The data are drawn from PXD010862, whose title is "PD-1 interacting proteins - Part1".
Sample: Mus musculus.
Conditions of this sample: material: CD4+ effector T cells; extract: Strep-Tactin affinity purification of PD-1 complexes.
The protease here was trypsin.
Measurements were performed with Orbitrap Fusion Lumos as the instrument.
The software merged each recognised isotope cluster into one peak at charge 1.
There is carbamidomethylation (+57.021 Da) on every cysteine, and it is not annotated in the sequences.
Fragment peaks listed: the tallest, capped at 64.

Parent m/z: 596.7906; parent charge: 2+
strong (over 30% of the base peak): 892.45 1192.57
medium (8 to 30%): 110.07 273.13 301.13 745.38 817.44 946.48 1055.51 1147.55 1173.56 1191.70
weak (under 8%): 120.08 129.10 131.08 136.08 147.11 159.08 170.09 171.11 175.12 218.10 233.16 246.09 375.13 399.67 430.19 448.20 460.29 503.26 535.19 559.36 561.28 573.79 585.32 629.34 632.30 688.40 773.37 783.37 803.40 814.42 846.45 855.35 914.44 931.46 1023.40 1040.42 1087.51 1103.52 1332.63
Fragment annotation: 175.12 y1, 503.26 y4, 632.30 y5, 745.38 y6, 892.45 y7, 1055.51 y8, 301.13 b2, 448.20 b3, 561.28 b4, 430.19 b3-18, 273.13 a2, 1192.57 precursor, 110.07 immonium H, 120.08 immonium F, 136.08 immonium Y
Putative IDs:
1) HYFIEVNS(fo)R: probable, 85%
Elemental formula: C54H77N15O16
Theoretical neutral mass: 1191.5673 Da
Mass error: -0.5 ppm
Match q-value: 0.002
Precursor neutral mass: 1191.567 Da